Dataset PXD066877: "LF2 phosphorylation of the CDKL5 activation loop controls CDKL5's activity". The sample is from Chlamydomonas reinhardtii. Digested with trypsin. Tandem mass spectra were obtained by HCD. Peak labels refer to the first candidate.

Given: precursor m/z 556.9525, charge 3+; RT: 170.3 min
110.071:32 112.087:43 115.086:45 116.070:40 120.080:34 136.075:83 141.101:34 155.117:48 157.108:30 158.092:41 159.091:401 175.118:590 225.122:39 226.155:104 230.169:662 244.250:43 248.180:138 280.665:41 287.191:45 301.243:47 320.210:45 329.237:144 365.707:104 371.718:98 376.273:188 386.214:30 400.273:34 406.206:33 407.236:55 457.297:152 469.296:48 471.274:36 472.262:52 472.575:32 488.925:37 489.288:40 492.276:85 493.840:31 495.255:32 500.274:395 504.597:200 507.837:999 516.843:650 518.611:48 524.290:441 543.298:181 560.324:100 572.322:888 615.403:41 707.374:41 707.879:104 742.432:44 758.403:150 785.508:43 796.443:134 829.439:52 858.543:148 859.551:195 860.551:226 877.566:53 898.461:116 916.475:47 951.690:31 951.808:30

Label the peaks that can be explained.
y1 +R 175.118
y4 +GTR 489.288
y5 +A 560.324
y5^2+ 280.665
b1 +(+229.16)-V 329.237
b2 +Q 457.297
b3 +D 572.322
b4 +W 758.403
b5 +A 829.439
y1-18 157.108
y1-17 158.092
y4-18 471.274
y4-17 472.262
y5-17 543.298
y7-98 742.432
y7-98^2+ 371.718
y8-98^2+ 407.236
y9-98^2+ 500.274
b6-98 898.461
a1 301.243
precursor-98^3+ 524.290
int AGTR 386.214
R-17 immonium 112.087
W immonium 159.091
whole tag 230.169

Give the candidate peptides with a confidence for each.
* (+229.16)-VQDWAS(+79.97)IAGTRR (0.99)